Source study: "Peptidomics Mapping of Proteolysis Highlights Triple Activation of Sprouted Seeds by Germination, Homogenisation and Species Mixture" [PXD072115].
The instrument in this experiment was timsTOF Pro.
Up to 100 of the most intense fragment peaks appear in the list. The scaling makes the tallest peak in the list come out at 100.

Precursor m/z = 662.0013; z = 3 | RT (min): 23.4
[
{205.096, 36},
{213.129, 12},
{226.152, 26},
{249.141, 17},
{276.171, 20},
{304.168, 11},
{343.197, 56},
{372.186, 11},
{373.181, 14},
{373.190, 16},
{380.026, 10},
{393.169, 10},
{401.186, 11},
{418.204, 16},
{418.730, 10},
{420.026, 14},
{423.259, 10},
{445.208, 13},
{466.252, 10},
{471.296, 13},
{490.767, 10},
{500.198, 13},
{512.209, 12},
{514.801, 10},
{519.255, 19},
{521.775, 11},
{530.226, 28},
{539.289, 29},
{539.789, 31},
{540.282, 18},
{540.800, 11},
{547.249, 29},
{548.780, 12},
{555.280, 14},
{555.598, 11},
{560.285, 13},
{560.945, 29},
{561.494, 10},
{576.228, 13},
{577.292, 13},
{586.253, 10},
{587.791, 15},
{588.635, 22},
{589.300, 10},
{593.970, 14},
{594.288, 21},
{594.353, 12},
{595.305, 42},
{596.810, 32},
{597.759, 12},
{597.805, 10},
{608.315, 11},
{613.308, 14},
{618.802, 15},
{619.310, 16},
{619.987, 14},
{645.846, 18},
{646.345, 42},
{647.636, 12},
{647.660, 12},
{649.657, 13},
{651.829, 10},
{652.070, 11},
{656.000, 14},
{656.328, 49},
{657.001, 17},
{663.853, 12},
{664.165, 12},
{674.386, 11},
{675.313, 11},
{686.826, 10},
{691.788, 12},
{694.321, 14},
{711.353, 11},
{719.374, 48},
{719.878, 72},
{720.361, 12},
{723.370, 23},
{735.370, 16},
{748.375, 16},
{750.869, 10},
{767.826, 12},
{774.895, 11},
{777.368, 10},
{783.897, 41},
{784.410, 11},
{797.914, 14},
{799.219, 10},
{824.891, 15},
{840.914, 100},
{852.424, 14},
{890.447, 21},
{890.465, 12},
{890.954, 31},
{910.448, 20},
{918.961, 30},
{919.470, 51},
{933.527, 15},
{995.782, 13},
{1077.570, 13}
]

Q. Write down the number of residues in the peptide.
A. The peptide has 17 residues.

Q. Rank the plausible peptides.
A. FGVNEFVNPKEHDKPVQ
Estimated confidence: 99%

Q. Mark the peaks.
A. b2+ (205.10), a3+ (276.17), b3+ (304.17), y3+ (343.20), b4-NH3+ (401.19), b4+ (418.20), y4+ (471.30), y8++ (490.77), a5+ (519.26), b5-NH3+ (530.23), y9++ (539.29), y9++ 13C (539.79), b5+ (547.25), y14+++ (560.95), y10-NH3++ (587.79), y15+++ (593.97), y11++ (645.85), prec-H2O+++ (656.00), prec-NH3+++ (656.33), b6+ (694.32), y12++ (719.37), y12++ 13C (719.88), y6+ (723.37), y13-H2O++ (774.90), y13++ (783.90), y14++ (840.91), y7+ (852.42), y15++ (890.45), y15++ 13C (890.95), b16-H2O++ (910.45), y16++ (918.96), b16++ (919.47), y9+ (1077.57)